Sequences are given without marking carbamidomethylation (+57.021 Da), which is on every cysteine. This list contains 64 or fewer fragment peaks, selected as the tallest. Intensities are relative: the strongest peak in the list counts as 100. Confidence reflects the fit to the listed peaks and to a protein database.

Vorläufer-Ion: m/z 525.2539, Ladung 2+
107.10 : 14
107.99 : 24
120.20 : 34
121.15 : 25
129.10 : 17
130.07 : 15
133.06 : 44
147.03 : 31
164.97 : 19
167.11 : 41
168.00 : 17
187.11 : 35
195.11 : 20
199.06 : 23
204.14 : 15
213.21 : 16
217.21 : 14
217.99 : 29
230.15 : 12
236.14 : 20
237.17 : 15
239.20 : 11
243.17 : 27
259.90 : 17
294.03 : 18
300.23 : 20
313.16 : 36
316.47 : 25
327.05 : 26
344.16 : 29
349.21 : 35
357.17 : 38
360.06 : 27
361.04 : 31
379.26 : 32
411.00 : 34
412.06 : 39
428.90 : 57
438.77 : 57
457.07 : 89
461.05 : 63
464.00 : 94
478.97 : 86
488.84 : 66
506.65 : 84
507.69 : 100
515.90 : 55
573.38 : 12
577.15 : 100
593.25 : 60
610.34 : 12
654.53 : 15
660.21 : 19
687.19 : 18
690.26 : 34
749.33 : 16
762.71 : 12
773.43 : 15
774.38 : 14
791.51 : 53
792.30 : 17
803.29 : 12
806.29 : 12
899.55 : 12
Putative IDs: {"[Gln->pyro-Glu]-QM[Oxidation]TLLDMAK": 0.75, "EETLSEDVK": 0.15, "[Gln->pyro-Glu]-QMTLLDM[Oxidation]AK": 0.10}
Protein: Tyrosine-protein kinase BAZ1B (BAZ1B, Q9UIG0)
Assignments (first sequence): [(147.03, "y1"), (217.99, "y2"), (349.21, "y3"), (464.00, "y4"), (577.15, "y5"), (690.26, "y6"), (791.51, "y7"), (360.06, "b3"), (129.10, "y1-H2O"), (773.43, "y7-H2O"), (515.90, "prec-H2O^2")]

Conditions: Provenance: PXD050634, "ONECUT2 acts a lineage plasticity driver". Organism of origin: Homo sapiens. Conditions of this sample: treatment: Myc-Trap pull-down (bait ONECUT2-myc); extract: Myc-Trap immunoprecipitate, in-gel tryptic digest. Peptides were produced with trypsin as the protease. Data were collected on Orbitrap Fusion Lumos. Fragment masses are of low resolution, good to about 0.5 m/z.